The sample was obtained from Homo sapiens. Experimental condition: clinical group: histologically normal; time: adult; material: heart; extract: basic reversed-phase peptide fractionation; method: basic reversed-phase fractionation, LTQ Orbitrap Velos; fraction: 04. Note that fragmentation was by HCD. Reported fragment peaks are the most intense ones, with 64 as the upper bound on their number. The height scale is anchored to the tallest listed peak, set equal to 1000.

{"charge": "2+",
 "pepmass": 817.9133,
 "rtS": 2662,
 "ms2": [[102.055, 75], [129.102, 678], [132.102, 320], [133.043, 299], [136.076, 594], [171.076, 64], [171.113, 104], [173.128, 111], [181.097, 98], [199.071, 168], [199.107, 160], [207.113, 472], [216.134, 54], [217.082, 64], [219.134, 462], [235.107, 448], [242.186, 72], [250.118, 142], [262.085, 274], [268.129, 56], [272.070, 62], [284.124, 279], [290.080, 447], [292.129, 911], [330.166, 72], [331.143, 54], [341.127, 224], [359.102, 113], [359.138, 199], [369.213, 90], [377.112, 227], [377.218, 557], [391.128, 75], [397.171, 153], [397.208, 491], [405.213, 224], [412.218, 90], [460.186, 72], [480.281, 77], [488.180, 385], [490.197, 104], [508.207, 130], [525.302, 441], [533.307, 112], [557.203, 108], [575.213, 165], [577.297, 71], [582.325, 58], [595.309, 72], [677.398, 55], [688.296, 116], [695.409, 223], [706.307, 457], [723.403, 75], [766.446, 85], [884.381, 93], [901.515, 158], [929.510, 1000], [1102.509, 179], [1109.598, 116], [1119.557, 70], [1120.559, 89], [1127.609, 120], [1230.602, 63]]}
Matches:
  YAGLKPGELPTC[Carbamidomethyl]ESL	confident
Monoisotopic mass: 1633.8022 Da; Mass error: +6.0 ppm; Matched intensity: 79%; Cleavages seen: 8 of 14; Source protein: Phosphoglycerate mutase 2 (PGAM2, P15259); Residues: 142-156; Species: Homo sapiens; Observed mass: 1633.812 Da
Annotated peaks: 929.510 is b9; 292.129 is b3; 136.076 is Y immonium; 377.218 is a4; 397.208 is internal-PGEL; 207.113 is a2; 219.134 is y2; 706.307 is y6; 235.107 is b2; 290.080 is internal-C[Carbamidomethyl]E; 488.180 is internal-PTC[Carbamidomethyl]E; 132.102 is y1; 133.043 is C(cam) immonium; 284.124 is internal-PGE; 262.085 is internal-TC[Carbamidomethyl]; 377.112 is internal-C[Carbamidomethyl]ES; 405.213 is b4; 341.127 is internal-PTC[Carbamidomethyl]-H2O; 359.138 is internal-PTC[Carbamidomethyl]; 1102.509 is y10; 199.071 is internal-ES-H2O; 575.213 is internal-PTC[Carbamidomethyl]ES; 199.107 is internal-PT; 901.515 is a9; 508.207 is y4; 1127.609 is b11; 1109.598 is b11-H2O; 688.296 is y6-H2O; 359.102 is internal-C[Carbamidomethyl]ES-H2O; 533.307 is b5; 171.113 is internal-GL; 490.197 is y4-H2O; 181.097 is internal-PT-H2O; 412.218 is internal-KPGE; 102.055 is E immonium; 391.128 is internal-TC[Carbamidomethyl]E; 330.166 is y3-H2O; 242.186 is internal-LK; 595.309 is internal-PGELPT; 217.082 is internal-ES; 1230.602 is y11; 272.070 is internal-C[Carbamidomethyl]E-H2O